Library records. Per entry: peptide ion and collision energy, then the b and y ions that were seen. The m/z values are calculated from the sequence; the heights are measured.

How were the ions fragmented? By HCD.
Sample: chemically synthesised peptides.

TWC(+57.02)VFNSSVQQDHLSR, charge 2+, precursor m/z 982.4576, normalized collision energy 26
1) 262.151 23.1 = y2
2) 288.134 23.1 = b2
3) 448.165 46.1 = b3
4) 512.294 30.8 = y4
5) 547.233 15.4 = b4
6) 627.321 15.4 = y5
7) 709.345 15.4 = y12(2+)
8) 755.379 30.8 = y6
9) 758.879 23.1 = y13(2+)
10) 838.894 100.0 = y14(2+)
11) 883.438 30.8 = y7
12) 1069.538 38.5 = y9
13) 1156.571 46.1 = y10
14) 1270.613 69.2 = y11
15) 1417.682 92.3 = y12
16) 1516.750 30.8 = y13
17) 1589.680 7.7 = b13
18) 1676.781 15.4 = y14

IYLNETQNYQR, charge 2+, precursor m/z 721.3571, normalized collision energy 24
1) 175.119 13.0 = y1
2) 277.155 100.0 = b2
3) 303.178 13.0 = y2
4) 390.239 18.0 = b3
5) 466.241 14.0 = y3
6) 504.282 8.0 = b4
7) 526.741 6.0 = y8(2+)
8) 580.284 24.0 = y4
9) 583.283 43.0 = y9(2+)
10) 633.324 11.0 = b5
11) 664.815 26.0 = y10(2+)
12) 708.342 26.0 = y5
13) 734.372 2.0 = b6
14) 809.390 65.0 = y6
15) 862.430 2.0 = b7
16) 938.433 37.0 = y7
17) 976.473 2.0 = b8
18) 1052.476 98.0 = y8
19) 1139.537 3.0 = b9
20) 1165.560 90.0 = y9
21) 1267.595 2.0 = b10
22) 1328.623 9.0 = y10

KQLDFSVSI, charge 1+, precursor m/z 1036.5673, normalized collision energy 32
1) 219.134 12.0 = y2
2) 257.161 46.0 = b2
3) 370.245 72.0 = b3
4) 485.272 100.0 = b4
5) 632.340 78.0 = b5
6) 719.372 68.0 = b6
7) 818.441 80.0 = b7
8) 905.473 23.0 = b8

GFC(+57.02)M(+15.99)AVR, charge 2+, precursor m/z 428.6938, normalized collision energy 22
1) 175.119 15.0 = y1
2) 205.097 23.0 = b2
3) 274.187 7.0 = y2
4) 326.649 88.0 = y5(2+)
5) 345.224 13.0 = y3
6) 365.128 10.0 = b3
7) 400.183 17.0 = y6(2+)
8) 492.260 28.0 = y4
9) 512.163 1.0 = b4
10) 583.200 3.0 = b5
11) 652.291 100.0 = y5
12) 682.269 4.0 = b6

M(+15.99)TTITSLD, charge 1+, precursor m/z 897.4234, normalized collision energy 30
1) 247.129 8.0 = y2
2) 249.090 100.0 = b2
3) 334.161 5.0 = y3
4) 350.138 30.0 = b3
5) 463.222 16.0 = b4
6) 548.293 4.0 = y5
7) 564.270 17.0 = b5
8) 651.302 6.0 = b6

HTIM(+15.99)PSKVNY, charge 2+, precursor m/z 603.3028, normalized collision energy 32
1) 182.081 18.0 = y1
2) 239.114 100.0 = b2
3) 296.124 39.0 = y2
4) 342.163 3.0 = b6(2+)
5) 352.198 19.0 = b3
6) 395.193 7.0 = y3
7) 455.744 16.0 = b8(2+)
8) 499.233 53.0 = b4
9) 512.766 26.0 = b9(2+)
10) 523.287 11.0 = y4
11) 596.286 3.0 = b5
12) 610.320 4.0 = y5
13) 683.318 21.0 = b6
14) 707.372 55.0 = y6
15) 811.413 23.0 = b7
16) 854.408 17.0 = y7
17) 910.482 9.0 = b8
18) 967.492 19.0 = y8
19) 1068.539 17.0 = y9

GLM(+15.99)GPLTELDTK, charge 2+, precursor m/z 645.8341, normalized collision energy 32
1) 147.113 7.0 = y1
2) 171.113 30.0 = b2
3) 248.160 36.0 = y2
4) 318.148 22.0 = b3
5) 363.187 13.0 = y3
6) 375.170 8.0 = b4
7) 458.753 15.0 = y8(2+)
8) 472.222 1.0 = b5
9) 476.271 17.0 = y4
10) 487.264 2.0 = y9(2+)
11) 560.781 21.0 = y10(2+)
12) 585.307 3.0 = b6
13) 605.314 20.0 = y5
14) 617.323 2.0 = y11(2+)
15) 686.354 1.0 = b7
16) 706.362 37.0 = y6
17) 819.446 9.0 = y7
18) 916.499 52.0 = y8
19) 973.520 100.0 = y9
20) 1120.555 13.0 = y10

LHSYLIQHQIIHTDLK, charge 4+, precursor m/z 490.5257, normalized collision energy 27
1) 147.113 21.0 = y1
2) 251.150 71.0 = b2
3) 260.197 100.0 = y2
4) 307.169 5.0 = y5(2+)
5) 307.668 2.0 = b5(2+)
6) 338.182 6.0 = b3
7) 363.711 1.0 = y6(2+)
8) 368.877 7.0 = y9(3+)
9) 375.224 2.0 = y3
10) 411.563 1.0 = y10(3+)
11) 449.258 4.0 = y11(3+)
12) 449.591 2.0 = b11(3+)
13) 476.271 20.0 = y4
14) 484.282 5.0 = y8(2+)
15) 486.952 10.0 = y12(3+)
16) 495.277 5.0 = b12(3+)
17) 496.769 6.0 = b8(2+)
18) 501.246 12.0 = b4
19) 528.960 2.0 = b13(3+)
20) 541.307 6.0 = y13(3+)
21) 552.812 50.0 = y9(2+)
22) 560.799 20.0 = b9(2+)
23) 567.302 99.0 = b14(3+)
24) 570.318 41.0 = y14(3+)
25) 604.997 7.0 = b15(3+)
26) 613.330 23.0 = y5
27) 614.330 45.0 = b5
28) 616.004 17.0 = y15(3+)
29) 616.841 16.0 = y10(2+)
30) 617.341 28.0 = b10(2+)
31) 673.383 27.0 = y11(2+)
32) 673.883 25.0 = b11(2+)
33) 726.414 12.0 = y6
34) 727.414 13.0 = b6
35) 729.925 41.0 = y12(2+)
36) 811.457 2.0 = y13(2+)
37) 839.499 8.0 = y7
38) 855.472 5.0 = b7
39) 967.557 5.0 = y8
40) 1104.616 2.0 = y9

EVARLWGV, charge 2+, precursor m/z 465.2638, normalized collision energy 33
1) 118.086 42.0 = y1
2) 175.108 43.0 = y2
3) 229.118 7.0 = b2
4) 361.187 6.0 = y3
5) 456.257 19.0 = b4
6) 569.341 5.0 = b5
7) 630.372 11.0 = y5
8) 701.409 100.0 = y6
9) 755.420 10.0 = b6
10) 800.478 9.0 = y7
11) 812.441 15.0 = b7